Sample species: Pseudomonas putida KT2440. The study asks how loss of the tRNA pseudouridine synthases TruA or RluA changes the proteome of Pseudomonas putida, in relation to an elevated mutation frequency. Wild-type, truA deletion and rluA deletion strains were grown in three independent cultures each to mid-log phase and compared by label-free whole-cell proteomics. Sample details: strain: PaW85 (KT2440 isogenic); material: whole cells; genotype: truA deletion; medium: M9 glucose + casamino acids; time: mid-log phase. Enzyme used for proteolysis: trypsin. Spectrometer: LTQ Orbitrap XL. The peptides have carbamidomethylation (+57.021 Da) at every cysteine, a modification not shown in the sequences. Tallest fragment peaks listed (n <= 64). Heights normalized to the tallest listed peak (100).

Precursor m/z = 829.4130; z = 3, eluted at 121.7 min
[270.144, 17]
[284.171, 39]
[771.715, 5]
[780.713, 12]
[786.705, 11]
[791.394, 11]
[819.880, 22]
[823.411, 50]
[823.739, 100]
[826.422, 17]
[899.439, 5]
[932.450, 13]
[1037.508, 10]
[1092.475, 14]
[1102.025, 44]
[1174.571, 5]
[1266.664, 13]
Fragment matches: 284.171 is y2, 826.422 is y6, 1266.664 is y11, 932.450 is b8, 1092.475 is b9, 899.439 is b16^2, 1037.508 is b18^2, 1102.025 is b19^2, 823.411 is prec-H2O^3, 823.739 is prec-NH3^3
Interpretation: DLVRDEGFCKGGVNIHYLEHK - 0.90
Mods: only the fixed ones
Theoretical neutral mass: 2485.2172 Da
Precursor mass error: -0.0 ppm
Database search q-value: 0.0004
Order taken from the database: D1-F8, G11-I15, Y17-L18, H20-K21